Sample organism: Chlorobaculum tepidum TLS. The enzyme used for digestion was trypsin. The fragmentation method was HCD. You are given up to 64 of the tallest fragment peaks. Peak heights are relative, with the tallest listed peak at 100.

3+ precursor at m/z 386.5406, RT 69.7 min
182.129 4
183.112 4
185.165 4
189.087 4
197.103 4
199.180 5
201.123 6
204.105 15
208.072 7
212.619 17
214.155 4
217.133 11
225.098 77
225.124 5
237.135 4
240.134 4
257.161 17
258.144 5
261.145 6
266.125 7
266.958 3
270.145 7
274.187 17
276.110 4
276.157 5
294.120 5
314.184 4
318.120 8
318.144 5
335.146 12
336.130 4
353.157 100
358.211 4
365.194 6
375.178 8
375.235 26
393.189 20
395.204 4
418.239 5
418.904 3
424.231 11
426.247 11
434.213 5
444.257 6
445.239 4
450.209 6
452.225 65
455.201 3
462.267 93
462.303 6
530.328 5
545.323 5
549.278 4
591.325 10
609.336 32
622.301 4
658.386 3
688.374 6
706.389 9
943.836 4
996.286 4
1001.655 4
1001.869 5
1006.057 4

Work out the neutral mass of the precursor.
Mass (neutral) 1156.600 Da, computed as (m/z − 1.00728) × 3.

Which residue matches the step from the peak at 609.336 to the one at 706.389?
Gap of 97.053 observed, consistent with residue mass 97.053 for proline (P).

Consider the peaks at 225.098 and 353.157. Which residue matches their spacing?
Gap of 128.059 observed, consistent with residue mass 128.059 for glutamine (Q).

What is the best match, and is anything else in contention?
#1 SHQVPFSTVR: 99%

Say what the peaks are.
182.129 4 n/a
183.112 4 internal TV-18
185.165 4 n/a
189.087 4 internal ST
197.103 4 a2
199.180 5 n/a
201.123 6 internal TV
204.105 15 n/a
208.072 7 n/a
212.619 17 n/a
214.155 4 n/a
217.133 11 n/a
225.098 77 b2
225.124 5 n/a
237.135 4 n/a
240.134 4 n/a
257.161 17 y2-17
258.144 5 n/a
261.145 6 n/a
266.125 7 internal HQ
266.958 3 n/a
270.145 7 n/a
274.187 17 y2
276.110 4 n/a
276.157 5 n/a
294.120 5 n/a
314.184 4 n/a
318.120 8 n/a
318.144 5 n/a
335.146 12 b3-18
336.130 4 b3-17
353.157 100 b3
358.211 4 y3-17
365.194 6 internal HQV
375.178 8 n/a
375.235 26 y3
393.189 20 n/a
395.204 4 n/a
418.239 5 n/a
418.904 3 n/a
424.231 11 a4
426.247 11 n/a
434.213 5 b4-18
444.257 6 y4-18
445.239 4 y4-17
450.209 6 n/a
452.225 65 b4
455.201 3 n/a
462.267 93 y4
462.303 6 n/a
530.328 5 n/a
545.323 5 n/a
549.278 4 b5
591.325 10 y5-18
609.336 32 y5
622.301 4 n/a
658.386 3 n/a
688.374 6 y6-18
706.389 9 y6
943.836 4 n/a
996.286 4 n/a
1001.655 4 n/a
1001.869 5 n/a
1006.057 4 n/a

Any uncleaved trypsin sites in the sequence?
No, none.

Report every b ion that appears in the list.
b2, b3, b4 and b5.